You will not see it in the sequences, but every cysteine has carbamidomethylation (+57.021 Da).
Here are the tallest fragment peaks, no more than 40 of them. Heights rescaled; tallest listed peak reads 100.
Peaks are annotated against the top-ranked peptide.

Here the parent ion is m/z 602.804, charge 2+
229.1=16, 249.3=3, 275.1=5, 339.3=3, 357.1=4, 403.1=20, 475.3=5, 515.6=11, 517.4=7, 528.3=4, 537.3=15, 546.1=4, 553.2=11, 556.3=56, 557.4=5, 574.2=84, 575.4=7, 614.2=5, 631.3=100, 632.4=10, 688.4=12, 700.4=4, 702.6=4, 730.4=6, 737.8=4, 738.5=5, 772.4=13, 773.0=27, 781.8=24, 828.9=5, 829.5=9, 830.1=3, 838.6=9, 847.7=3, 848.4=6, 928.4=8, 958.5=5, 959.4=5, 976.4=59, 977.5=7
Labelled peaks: 229.1 -> y2, 517.4 -> y4, 631.3 -> y5, 730.4 -> y6, 928.4 -> y8, 475.3 -> b4, 574.2 -> b5, 688.4 -> b6, 848.4 -> b7, 976.4 -> b8, 339.3 -> y3-H2O, 614.2 -> y5-NH3, 556.3 -> b5-H2O, 958.5 -> b8-H2O, 249.3 -> a2, 557.4 -> b5-H2O M+1, 575.4 -> b5 M+1, 632.4 -> y5 M+1, 977.5 -> b8 M+1
Peptide matches:
- IYPTVNCQPL, high, 99%
Elemental formula: C54H85N13O16S; Cleavages seen: 6 of 9; From protein: Kininogen-1 (KNG1, P01042); Protein positions: 364-373; Cleavage: one end was not made by the enzyme

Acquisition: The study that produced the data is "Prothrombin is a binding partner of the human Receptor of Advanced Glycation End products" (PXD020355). The analysed material came from Homo sapiens. Conditions of this sample: material: plasma; extract: pull-down eluate, SDS-PAGE gel band, trypsin and chymotrypsin in-gel digest; fraction: gel spot 36. The protease here was trypsin. Instrument: LTQ Orbitrap, CID. Fragment tolerance: 0.5 m/z.